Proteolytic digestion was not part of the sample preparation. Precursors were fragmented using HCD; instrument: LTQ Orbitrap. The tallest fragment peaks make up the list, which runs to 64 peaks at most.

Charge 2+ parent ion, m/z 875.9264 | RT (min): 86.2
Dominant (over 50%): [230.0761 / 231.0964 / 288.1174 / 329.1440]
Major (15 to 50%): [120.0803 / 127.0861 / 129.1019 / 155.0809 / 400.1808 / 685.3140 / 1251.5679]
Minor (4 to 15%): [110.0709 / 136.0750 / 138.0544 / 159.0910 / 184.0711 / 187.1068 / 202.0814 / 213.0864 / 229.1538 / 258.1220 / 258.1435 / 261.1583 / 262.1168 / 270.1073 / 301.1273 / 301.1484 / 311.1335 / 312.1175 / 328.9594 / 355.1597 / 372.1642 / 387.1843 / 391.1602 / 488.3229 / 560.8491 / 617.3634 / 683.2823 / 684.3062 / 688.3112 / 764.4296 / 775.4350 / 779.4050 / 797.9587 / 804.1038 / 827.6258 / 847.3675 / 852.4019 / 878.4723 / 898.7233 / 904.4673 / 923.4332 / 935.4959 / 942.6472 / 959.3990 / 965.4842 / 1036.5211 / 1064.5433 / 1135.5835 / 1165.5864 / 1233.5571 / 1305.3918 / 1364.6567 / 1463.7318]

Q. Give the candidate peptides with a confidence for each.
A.
  NDVAWNFEKFLVGPD - high, 99%

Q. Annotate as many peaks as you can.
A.
- y2, 231.0964
- b3, 329.1440
- b2, 230.0761
- y3, 288.1174
- int. GP, 155.0809
- int. GP-28, 127.0861
- b4, 400.1808
- Imm-F, 120.0803
- b10, 1251.5679
- Imm-W, 159.0910
- a3, 301.1484
- b11, 1364.6567
- b10-18, 1233.5571
- y3-18, 270.1073
- b3-17, 312.1175
- int. NF, 262.1168
- int. KFLV, 488.3229
- int. WN, 301.1273
- a2, 202.0814
- int. AWN, 372.1642
- b7, 847.3675
- b3-18, 311.1335
- y8, 904.4673
- y4, 387.1843
- int. EK, 258.1435
- y7, 775.4350
- int. FL, 261.1583
- int. AW, 258.1220
- y10, 1165.5864
- b12, 1463.7318
- y2-18, 213.0864
- int. NFE, 391.1602
- b6-17, 683.2823

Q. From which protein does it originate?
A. Glutathione peroxidase 1 (GPX1, P07203), residues 158 to 172.